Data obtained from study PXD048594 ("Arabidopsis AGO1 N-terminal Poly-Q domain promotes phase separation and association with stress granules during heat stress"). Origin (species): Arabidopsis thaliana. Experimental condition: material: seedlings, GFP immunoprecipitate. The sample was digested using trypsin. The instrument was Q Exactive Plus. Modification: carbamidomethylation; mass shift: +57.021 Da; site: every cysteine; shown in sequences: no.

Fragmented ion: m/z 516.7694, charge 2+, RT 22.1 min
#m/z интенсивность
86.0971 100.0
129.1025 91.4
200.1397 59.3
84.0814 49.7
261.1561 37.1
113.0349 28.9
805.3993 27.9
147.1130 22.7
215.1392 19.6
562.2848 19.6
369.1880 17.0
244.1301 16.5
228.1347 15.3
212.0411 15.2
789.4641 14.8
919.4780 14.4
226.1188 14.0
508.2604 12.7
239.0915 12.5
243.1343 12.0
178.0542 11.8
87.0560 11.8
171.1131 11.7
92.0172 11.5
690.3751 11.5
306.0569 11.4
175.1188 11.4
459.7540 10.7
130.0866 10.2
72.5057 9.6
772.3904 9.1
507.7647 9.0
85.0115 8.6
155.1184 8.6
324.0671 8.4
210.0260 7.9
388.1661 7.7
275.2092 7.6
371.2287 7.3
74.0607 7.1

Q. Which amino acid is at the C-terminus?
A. The residue is lysine (K).

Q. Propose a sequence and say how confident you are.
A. NLDKSVDNK - confident

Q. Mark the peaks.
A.
147.1130,y1 +K
261.1561,y2 +N
562.2848,y5 +SVD
690.3751,y6 +K
805.3993,y7 +D
459.7540,y8²⁺ +L
228.1347,b2 +NL
772.3904,b7
129.1025,y1-H2O
130.0866,y1-NH3
244.1301,y2-NH3
87.0560,a1
200.1397,a2
507.7647,parent-H2O²⁺
508.2604,parent-NH3²⁺
84.0814,immonium K-NH3
86.0971,immonium L/I

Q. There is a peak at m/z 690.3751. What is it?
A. For m/z 690.3751, the assignment is y6: the last 6 residues (KSVDNK), charge 1+.

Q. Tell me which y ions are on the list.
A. y1, y2, y5, y6, y7 and y8.